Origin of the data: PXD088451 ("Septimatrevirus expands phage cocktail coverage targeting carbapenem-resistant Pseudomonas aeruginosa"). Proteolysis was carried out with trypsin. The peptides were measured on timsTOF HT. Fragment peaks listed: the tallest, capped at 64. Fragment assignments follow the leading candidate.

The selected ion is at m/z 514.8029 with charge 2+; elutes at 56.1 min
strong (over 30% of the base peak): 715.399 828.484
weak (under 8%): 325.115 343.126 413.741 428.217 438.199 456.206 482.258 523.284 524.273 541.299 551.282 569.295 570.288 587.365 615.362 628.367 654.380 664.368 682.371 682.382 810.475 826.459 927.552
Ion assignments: [(628.367, "y6+"), (715.399, "y7+ +S"), (828.484, "y8+ +L"), (927.552, "y9+ +V"), (810.475, "y8-H2O+"), (343.126, "internal-SN(-17.03)GT")]
Sequence: TVLSN(-17.03)GTIIK
P(correct): 0.35
Other contenders: none close
Measured neutral mass: 1027.591 Da